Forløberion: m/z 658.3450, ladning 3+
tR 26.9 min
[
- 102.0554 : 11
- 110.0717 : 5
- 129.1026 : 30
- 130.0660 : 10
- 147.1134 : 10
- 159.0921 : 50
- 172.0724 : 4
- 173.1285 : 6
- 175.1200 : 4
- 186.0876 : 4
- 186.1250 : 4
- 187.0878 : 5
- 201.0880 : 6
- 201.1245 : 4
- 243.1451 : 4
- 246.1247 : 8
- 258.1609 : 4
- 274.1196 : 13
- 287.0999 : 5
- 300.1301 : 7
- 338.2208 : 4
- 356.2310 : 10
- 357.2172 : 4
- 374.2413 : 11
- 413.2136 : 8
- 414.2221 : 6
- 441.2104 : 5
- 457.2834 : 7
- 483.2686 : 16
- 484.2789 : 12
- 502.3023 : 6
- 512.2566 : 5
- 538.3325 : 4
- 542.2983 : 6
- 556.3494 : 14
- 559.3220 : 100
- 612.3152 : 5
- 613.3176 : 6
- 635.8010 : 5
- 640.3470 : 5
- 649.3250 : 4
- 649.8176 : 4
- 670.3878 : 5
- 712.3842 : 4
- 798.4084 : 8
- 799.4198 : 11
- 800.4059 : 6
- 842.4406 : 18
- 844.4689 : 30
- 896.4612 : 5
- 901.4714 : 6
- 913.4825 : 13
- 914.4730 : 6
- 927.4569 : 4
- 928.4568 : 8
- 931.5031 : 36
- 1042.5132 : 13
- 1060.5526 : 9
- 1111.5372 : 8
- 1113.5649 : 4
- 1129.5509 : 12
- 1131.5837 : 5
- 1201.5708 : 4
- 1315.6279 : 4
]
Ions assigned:
| m/z | ion |
|---|---|
| 559.3220 | y5 |
| 159.0921 | imm W |
| 931.5031 | y8 |
| 844.4689 | y7 |
| 129.1026 | y1-H2O |
| 842.4406 | b9 |
| 556.3494 | b6 |
| 274.1196 | internal SW |
| 1042.5132 | b11 |
| 913.4825 | b10 |
| 1129.5509 | b12 |
| 374.2413 | y3 |
| 102.0554 | imm E |
| 147.1134 | y1 |
| 356.2310 | b4 |
| 1060.5526 | y9 |
| 413.2136 | b9-NH3²⁺ |
| 1111.5372 | b12-H2O |
| 246.1247 | internal SW-CO |
| 457.2834 | b5 |
| 300.1301 | internal GQN |
| 542.2983 | y5-NH3 |
| 414.2221 | y7-NH3²⁺ |
| 173.1285 | internal TV-CO |
| 201.0880 | internal AE |
| 502.3023 | y4 |
| 914.4730 | y8-NH3 |
| 800.4059 | b16²⁺ |
| 896.4612 | b10-NH3 |
| 1131.5837 | y10 |
| 670.3878 | b7 |
| 287.0999 | internal NGD |
| 357.2172 | y3-NH3 |
| 243.1451 | b3 |
| 538.3325 | b6-H2O |
| 172.0724 | internal NG |
| 201.1245 | internal TV |
| 186.0876 | internal GQ |
| 649.3250 | b13-H2O²⁺ |
| 338.2208 | b4-H2O |
| 1315.6279 | b13 |
| 1113.5649 | y10-H2O |
| 186.1250 | internal GK |
Plausible peptides: {"GGKITVNGDAESWVGQNLK": 0.99}
Modifications: none; Error: +6.0 ppm; Bonds covered: 14 of 18; Protein: Tungsten-containing formylmethanofuran dehydrogenase 2 subunit C (fwdC, P0CW43); Residues: 101-119; Species: Methanococcus maripaludis; Neutral mass: 1972.013 Da

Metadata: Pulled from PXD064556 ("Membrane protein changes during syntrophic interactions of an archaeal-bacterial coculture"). Species listed for the study: Nitratidesulfovibrio vulgaris str. Hildenborough and Methanococcus maripaludis S2. Sample details: material: whole cells; medium: CCMA medium, anaerobic, 37 °C; time: stationary phase. Enzyme used for proteolysis: trypsin. Acquired on Orbitrap Exploris 480 with HCD.